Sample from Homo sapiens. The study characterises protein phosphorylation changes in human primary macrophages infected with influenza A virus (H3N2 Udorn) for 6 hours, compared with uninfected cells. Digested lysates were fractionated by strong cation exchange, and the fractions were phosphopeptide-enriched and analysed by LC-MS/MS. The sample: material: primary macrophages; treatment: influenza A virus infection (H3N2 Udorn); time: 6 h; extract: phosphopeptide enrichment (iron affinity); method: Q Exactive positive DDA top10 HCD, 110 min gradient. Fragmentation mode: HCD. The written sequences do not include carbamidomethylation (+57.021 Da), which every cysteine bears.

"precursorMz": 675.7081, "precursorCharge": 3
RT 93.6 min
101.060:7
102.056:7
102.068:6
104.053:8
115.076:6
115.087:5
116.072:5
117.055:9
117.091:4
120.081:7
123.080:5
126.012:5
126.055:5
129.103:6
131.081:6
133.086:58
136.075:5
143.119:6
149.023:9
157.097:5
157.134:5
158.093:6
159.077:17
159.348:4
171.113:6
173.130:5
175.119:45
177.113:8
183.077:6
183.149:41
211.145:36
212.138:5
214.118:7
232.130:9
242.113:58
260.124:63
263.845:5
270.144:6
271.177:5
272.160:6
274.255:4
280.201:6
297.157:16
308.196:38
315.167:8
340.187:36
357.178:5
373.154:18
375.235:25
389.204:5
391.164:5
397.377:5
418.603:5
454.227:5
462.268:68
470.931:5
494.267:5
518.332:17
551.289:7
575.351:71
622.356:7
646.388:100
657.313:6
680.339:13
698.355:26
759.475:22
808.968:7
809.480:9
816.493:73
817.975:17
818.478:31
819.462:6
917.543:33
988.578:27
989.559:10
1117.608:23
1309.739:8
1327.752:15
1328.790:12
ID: TGTMPPLPLEATGLALSSLR
Posterior probability: 0.99
Formula: C89H153N23O28S | Backbone bonds with an ion: 13 of 19 | Precursor neutral mass: 2024.102 Da | Residues whose order the peaks leave open: T1-G2, P5-L7, P8-E10, S18-L19
Matched peaks: Imm-E (102.056) | Imm-M (104.053) | a2+ (131.081) | int. GL-CO (143.119) | y1-NH3+ (158.093) | b2+ (159.077) | int. GL (171.113) | y1+ (175.119) | int. PL-CO (183.149) | int. PL (211.145) | a3+ (232.130) | b3-H2O+ (242.113) | b3+ (260.124) | y2-NH3+ (271.177) | int. TGL (272.160) | int. PPL (308.196) | int. PLE (340.187) | b4-H2O+ (373.154) | y3+ (375.235) | b4+ (391.164) | y4+ (462.268) | int. PPLPL (518.332) | y5+ (575.351) | y6+ (646.388) | b7-H2O+ (680.339) | b7+ (698.355) | y7+ (759.475) | y16-H2O++ (808.968) | y8+ (816.493) | y16++ (817.975) | y16++ isotope (818.478) | y9+ (917.543) | y10+ (988.578) | y13-H2O+ (1309.739) | y13+ (1327.752)